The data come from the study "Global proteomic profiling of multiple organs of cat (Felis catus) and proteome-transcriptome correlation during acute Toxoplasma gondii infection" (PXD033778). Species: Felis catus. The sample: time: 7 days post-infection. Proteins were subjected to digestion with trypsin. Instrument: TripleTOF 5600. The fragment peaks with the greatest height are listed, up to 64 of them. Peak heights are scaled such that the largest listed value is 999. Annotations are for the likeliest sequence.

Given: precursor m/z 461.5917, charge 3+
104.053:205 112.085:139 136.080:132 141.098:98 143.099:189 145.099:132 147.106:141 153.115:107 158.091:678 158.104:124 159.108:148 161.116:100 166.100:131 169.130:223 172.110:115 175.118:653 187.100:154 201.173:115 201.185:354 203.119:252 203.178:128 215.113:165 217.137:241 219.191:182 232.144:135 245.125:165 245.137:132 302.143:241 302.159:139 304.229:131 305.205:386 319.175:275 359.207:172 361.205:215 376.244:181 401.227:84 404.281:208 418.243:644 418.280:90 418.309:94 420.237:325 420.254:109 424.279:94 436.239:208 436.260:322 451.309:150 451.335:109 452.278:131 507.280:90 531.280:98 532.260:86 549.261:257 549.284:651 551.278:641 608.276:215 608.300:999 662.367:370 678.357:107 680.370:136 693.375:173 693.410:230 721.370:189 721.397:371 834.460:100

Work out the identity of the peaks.
y1 +R 175.118; y2 +G 232.144; y3 +S 319.175; y4 +V 418.243; y5 +M 549.284; y6 +L 662.367; b1 +[iTRAQ8plex]-M 436.260; b2 +D 551.278; b3 +G 608.300; b4 +L 721.397; b5 +L 834.460; y1-NH3 158.091; y2-NH3 215.113; y3-NH3 302.143; y5-H2O 531.280; y5-NH3 532.260; immonium M 104.053

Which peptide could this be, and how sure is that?
#1 [iTRAQ8plex]-MDGLLMVSGR, probability 90%

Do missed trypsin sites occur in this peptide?
Missed sites: 0.

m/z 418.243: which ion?
The m/z 418.243 peak is y4, meaning the last 4 residues (VSGR), charge 1+.

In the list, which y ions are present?
y1, y2, y3, y4, y5 and y6.